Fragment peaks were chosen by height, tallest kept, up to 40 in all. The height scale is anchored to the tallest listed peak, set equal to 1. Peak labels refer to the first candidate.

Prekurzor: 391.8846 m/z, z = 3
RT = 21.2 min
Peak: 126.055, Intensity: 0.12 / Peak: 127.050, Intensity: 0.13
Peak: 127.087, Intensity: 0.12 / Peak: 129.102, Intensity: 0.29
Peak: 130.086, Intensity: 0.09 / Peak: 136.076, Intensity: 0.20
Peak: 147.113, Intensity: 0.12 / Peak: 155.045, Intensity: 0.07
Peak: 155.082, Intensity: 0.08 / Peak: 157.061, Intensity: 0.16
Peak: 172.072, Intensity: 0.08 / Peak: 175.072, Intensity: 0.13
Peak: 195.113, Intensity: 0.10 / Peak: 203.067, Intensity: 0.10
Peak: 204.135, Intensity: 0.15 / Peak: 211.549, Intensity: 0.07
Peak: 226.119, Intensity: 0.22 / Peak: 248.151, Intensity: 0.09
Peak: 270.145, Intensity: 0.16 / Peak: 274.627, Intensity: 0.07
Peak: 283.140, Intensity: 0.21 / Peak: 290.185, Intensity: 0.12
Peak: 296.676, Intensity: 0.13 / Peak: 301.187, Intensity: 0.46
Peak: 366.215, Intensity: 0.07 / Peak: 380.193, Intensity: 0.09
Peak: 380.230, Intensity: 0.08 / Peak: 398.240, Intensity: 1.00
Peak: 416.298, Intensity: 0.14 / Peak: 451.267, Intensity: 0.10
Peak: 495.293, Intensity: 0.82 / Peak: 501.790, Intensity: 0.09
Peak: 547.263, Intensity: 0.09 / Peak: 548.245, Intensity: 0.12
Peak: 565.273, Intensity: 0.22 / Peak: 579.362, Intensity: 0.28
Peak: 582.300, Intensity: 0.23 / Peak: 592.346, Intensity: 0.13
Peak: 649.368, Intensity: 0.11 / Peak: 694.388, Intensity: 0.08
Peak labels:
| m/z | ion |
|---|---|
| 398.240 | y4+ |
| 495.293 | y5+ |
| 301.187 | y3+ |
| 129.102 | y1-H2O+ |
| 582.300 | b6+ |
| 226.119 | internal-PQ |
| 565.273 | b6-NH3+ |
| 283.140 | b3-NH3+ |
| 204.135 | y2+ |
| 296.676 | y6++ |
| 592.346 | y6+ |
| 147.113 | y1+ |
| 127.087 | internal-GP-CO |
| 649.368 | y7+ |
| 195.113 | internal-PP |
| 130.086 | y1-NH3+ |
| 248.151 | y5++ |
| 380.193 | b4-NH3+ |
| 501.790 | y10++ |
| 155.082 | internal-GP |
| 380.230 | y4-H2O+ |
| 172.072 | b2+ |
| 155.045 | b2-NH3+ |
Candidates, best first:
* GNKPQGPPPPGK (confidence 99%)
Modifications: none
Calculated monoisotopic mass: 1172.6302 Da
Mass error: +1.5 ppm
Explained intensity: 70%
Bonds covered: 8 of 11
Observed mass: 1172.632 Da
Order not shown by the fragments: G1-N2, K3-Q5

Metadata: Material from Homo sapiens was analysed. The sample: material: stimulated saliva; extract: LysC and trypsin digest; method: nano-LC C18 reversed phase, Q Exactive HF, top12 DDA HCD. Ion dissociation was performed by HCD.